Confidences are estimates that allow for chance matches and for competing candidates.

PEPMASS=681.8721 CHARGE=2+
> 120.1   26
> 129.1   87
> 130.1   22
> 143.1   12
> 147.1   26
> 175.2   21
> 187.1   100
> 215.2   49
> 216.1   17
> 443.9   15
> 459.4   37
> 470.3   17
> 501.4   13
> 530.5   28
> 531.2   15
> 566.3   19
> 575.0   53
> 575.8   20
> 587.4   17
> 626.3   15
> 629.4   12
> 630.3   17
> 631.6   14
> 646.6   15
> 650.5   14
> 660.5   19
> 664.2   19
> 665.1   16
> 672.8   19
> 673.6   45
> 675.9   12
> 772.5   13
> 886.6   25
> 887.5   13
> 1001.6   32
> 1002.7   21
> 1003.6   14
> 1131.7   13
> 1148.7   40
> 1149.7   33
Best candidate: TLFDNANKPSKK (confidence 0.99)
Chemical formula: C60H99N17O19
Calculated monoisotopic mass: 1361.7303 Da
Precursor error: -0.5 ppm
Matched intensity: 62%
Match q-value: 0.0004
Measured neutral mass: 1361.730 Da
Order not fixed by the main ion series: T1-L2, A6-N7, P9-K11
Fragment matches: 147.1 is y1, 459.4 is y4, 587.4 is y5, 772.5 is y7, 886.6 is y8, 1001.6 is y9, 1148.7 is y10, 575.0 is y10++, 215.2 is b2, 129.1 is y1-H2O, 1131.7 is y10-NH3, 187.1 is a2, 443.9 is y8++ or b8-H2O++, 501.4 is y9++ or b9++, 672.8 is precursor-H2O++, 120.1 is immonium F, 887.5 is y8 M+1, 1002.7 is y9 M+1, 1149.7 is y10 M+1

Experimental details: organism=Exaiptasia diaphana. The sample: material: host tissue fraction (symbionts removed). The peptides result from digestion with trypsin. Acquisition details: instrument Orbitrap Fusion Lumos, fragmentation HCD. Fragment m/z values are accurate only to about 0.5.